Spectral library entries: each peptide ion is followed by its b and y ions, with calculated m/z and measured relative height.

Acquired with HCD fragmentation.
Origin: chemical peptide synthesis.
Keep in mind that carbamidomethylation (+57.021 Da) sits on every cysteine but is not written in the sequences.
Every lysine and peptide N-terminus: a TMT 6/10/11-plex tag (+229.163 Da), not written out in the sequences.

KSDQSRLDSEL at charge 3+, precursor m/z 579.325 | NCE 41
395.247 1000 = b3^2
459.276 230 = b4^2
132.102 170 = y1
947.479 170 = y8
502.792 160 = b5^2
294.218 100 = b1^2
580.843 70 = b6^2
694.899 70 = b8^2
1149.538 60 = y10
337.734 50 = b2^2
819.421 40 = y7
587.428 20 = b1
732.389 20 = y6
738.415 20 = b9^2
802.936 20 = b10^2
1062.506 20 = y9
261.145 10 = y2
1004.578 10 = b5

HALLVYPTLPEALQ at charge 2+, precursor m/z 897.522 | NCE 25
557.293 1000 = y5
926.566 1000 = b6
1237.751 790 = b9
763.503 580 = b5
767.945 510 = b12^2
732.427 310 = b11^2
147.076 230 = y1
260.160 230 = y2
868.477 220 = y8
619.379 170 = b9^2
1124.667 160 = b8
562.837 150 = b8^2
664.434 140 = b4
824.487 140 = b13^2
331.198 100 = y3
1031.541 100 = y9
670.377 90 = y6
551.350 70 = b3
1534.883 70 = b12
438.266 30 = b2
512.313 30 = b7^2

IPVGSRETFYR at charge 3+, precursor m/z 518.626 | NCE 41
343.254 1000 = b1
175.119 590 = y1
606.312 590 = y10^2
586.298 200 = y4
715.341 160 = y5
535.314 120 = b8^2
539.375 120 = b3
608.848 110 = b9^2
485.251 100 = y3
596.397 90 = b4
338.182 80 = y2
690.380 70 = b10^2
420.269 60 = b6^2
440.307 50 = b2
484.790 50 = b7^2
508.251 40 = y8^2
479.741 20 = y7^2
557.786 20 = y9^2
1211.617 20 = y10

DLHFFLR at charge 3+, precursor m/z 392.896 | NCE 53
345.197 1000 = b1
175.119 210 = y1
458.281 60 = b2
288.203 40 = y2
435.271 30 = y3
582.340 20 = y4